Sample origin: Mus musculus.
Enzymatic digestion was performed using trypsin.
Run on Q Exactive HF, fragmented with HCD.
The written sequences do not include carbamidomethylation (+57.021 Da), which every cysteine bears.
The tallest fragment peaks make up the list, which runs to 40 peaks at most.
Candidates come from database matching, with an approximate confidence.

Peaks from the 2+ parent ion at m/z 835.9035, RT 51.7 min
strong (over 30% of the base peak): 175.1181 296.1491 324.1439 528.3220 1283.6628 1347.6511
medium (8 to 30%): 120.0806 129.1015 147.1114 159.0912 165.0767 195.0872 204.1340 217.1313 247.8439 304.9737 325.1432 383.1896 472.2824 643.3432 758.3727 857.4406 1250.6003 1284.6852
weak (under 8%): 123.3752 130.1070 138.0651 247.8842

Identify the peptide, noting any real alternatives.
HWPFM(+15.99)VVN(+0.98)DAGRPK
Confidence: 98%

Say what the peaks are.
147.1114 [y1 +K], 528.3220 [y5], 643.3432 [y6 +D], 758.3727 [y7 +N(+0.98)], 857.4406 [y8 +V], 1250.6003 [y11 +FM(+15.99)V], 1347.6511 [y12 +P], 324.1439 [b2 +HW], 129.1015 [y1-H2O], 1283.6628 [y12-CH4SO], 296.1491 [a2], 120.0806 [F immonium], 159.0912 [W immonium]

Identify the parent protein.
Heat shock cognate 71 kDa protein (Hspa8, P63017), residues 89 to 102.

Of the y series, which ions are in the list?
y1, y5, y6, y7, y8, y11 and y12.

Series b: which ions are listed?
b2.